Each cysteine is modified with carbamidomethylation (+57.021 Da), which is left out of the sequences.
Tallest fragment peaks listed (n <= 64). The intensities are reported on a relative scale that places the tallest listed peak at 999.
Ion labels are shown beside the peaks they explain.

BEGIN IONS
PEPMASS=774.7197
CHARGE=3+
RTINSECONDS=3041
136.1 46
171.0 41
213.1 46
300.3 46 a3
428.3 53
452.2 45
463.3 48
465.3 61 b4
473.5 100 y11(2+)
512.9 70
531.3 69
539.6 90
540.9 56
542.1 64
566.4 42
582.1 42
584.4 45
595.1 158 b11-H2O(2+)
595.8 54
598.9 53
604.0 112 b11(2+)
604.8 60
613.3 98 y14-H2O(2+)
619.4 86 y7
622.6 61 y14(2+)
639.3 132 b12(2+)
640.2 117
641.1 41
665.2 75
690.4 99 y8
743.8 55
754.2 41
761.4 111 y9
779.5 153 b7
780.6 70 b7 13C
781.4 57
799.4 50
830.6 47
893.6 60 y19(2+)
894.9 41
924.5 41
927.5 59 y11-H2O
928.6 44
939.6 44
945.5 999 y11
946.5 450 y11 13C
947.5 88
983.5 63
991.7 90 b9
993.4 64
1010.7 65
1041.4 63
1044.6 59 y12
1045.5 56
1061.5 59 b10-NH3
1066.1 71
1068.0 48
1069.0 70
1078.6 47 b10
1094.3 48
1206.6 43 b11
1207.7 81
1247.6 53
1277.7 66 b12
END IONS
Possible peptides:
#1 LTIHAENPDSQAVPSAAGAASGEK with an M+1 precursor (90%)
Calculated mass: 2320.1295 Da | Bond coverage: 11 of 23

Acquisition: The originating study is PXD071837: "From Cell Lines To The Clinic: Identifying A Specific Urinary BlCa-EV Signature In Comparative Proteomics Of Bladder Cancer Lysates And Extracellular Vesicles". The sample under study is from Homo sapiens. For digestion, trypsin was used. The peptide ions were fragmented by HCD; the mass spectrometer was Orbitrap Eclipse. Fragment m/z values are accurate only to about 0.5.